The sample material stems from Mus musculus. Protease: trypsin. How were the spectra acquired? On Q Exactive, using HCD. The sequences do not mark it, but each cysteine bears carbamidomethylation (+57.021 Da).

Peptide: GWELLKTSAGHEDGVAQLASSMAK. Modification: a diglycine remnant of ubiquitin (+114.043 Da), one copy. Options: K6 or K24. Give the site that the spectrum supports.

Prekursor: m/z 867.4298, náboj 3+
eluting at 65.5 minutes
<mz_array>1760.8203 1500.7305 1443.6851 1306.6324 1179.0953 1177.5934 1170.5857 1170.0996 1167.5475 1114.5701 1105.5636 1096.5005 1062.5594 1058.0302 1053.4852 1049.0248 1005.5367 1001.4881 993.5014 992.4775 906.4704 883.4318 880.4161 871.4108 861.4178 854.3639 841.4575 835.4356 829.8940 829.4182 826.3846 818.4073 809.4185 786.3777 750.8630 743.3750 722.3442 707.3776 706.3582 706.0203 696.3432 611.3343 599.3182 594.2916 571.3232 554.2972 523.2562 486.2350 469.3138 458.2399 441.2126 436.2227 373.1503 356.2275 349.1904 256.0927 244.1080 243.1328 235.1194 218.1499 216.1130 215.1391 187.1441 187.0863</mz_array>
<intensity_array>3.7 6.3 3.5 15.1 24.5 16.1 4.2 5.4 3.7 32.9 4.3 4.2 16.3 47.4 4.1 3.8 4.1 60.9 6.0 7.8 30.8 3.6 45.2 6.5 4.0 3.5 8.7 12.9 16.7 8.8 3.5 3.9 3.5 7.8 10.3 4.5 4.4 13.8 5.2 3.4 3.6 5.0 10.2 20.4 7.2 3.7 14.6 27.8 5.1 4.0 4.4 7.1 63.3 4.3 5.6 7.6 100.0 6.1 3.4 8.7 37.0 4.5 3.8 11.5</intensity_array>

GWELLK(gg)TSAGHEDGVAQLASSMAK, with K6 as the site. The observation of y6 at 594.2916, y18++ at 880.4161 and y9 at 906.4704 is consistent with K6 and inconsistent with K24.

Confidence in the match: firm
Annotated peaks: int EL-CO at 215.1391, a2 at 216.1130, y2 at 218.1499, int EL at 243.1328, b2 at 244.1080, y3 at 349.1904, int LK(gg) at 356.2275, b3 at 373.1503, y4 at 436.2227, a4 at 458.2399, int LLK(gg) at 469.3138, b4 at 486.2350, y5 at 523.2562, a5 at 571.3232, y6 at 594.2916, b5 at 599.3182, y7 at 707.3776, y14++ at 722.3442, y15++ at 750.8630, y16++ at 786.3777, y8-NH3 at 818.4073, y17++ at 829.8940, y8 at 835.4356, b6 at 841.4575, y18-H2O++ at 871.4108, y18++ at 880.4161, b16++ at 883.4318, y9 at 906.4704, y19-H2O++ at 992.4775, y19++ at 1001.4881, y10 at 1005.5367, y20-H2O++ at 1049.0248, y20++ at 1058.0302, y11 at 1062.5594, y21-H2O++ at 1105.5636, y21++ at 1114.5701, y22-NH3++ at 1170.5857, y12 at 1177.5934, y22++ at 1179.0953, y13 at 1306.6324, y14 at 1443.6851